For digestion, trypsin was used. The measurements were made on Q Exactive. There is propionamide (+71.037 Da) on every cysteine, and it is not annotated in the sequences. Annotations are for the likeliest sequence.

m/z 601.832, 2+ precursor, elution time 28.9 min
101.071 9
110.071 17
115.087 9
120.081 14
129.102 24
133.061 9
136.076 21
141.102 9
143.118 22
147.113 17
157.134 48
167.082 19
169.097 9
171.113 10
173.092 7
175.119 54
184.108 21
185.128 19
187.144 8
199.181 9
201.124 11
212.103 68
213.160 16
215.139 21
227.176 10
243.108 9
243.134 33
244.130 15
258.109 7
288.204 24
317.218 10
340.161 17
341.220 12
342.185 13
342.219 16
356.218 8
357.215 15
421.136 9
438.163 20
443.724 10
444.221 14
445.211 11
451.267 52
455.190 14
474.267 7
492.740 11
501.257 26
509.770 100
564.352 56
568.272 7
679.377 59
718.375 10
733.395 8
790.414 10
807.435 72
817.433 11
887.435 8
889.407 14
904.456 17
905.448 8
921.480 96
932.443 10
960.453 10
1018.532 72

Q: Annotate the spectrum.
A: Q immonium (101.071); Y immonium (136.076); internal AP-CO (141.102); a(2) (157.134); internal AP (169.097); y(1) (175.119); internal PN-CO (184.108); b(2) (185.128); internal PN (212.103); internal NQ (243.108); y(2) (288.204); internal PNQ (340.161); y(3) (451.267); internal PNQD (455.190); y(8)-NH3^2 (501.257); y(8)^2 (509.770); y(4) (564.352); internal PNQDI (568.272); y(5) (679.377); y(6)-NH3 (790.414); y(6) (807.435); y(7)-NH3 (904.456); y(7) (921.480); y(8) (1018.532)

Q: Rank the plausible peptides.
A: LAPNQDIYLR
Confidence: almost certain, 99%

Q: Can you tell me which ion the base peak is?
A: The peak at m/z 509.770 is assigned to y(8)^2, which represents the last 8 residues (PNQDIYLR), charge 2+.

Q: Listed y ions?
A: y1, y2, y3, y4, y5, y6, y7 and y8.

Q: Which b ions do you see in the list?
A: b2.